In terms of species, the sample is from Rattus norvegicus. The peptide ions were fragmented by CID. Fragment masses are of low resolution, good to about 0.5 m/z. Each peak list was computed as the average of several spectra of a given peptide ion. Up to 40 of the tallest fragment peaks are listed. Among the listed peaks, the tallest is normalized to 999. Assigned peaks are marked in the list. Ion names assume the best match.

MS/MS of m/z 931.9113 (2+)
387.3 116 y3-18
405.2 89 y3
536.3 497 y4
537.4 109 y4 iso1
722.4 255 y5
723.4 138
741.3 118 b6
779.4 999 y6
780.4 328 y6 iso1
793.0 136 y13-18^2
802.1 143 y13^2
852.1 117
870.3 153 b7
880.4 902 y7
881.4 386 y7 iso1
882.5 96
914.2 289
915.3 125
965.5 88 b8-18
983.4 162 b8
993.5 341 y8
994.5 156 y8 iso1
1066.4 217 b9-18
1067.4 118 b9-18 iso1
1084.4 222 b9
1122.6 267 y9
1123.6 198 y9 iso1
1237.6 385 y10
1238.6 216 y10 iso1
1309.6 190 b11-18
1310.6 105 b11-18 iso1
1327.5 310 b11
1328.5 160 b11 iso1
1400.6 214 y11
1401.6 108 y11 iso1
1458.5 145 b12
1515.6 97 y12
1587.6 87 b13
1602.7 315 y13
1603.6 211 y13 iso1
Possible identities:
1) FLSDYDELTGWMEEK - 99%
Molecular formula: C84H119N17O29S; Cleavages seen: 12 of 14; Order taken from the database: F1-L2, E14-K15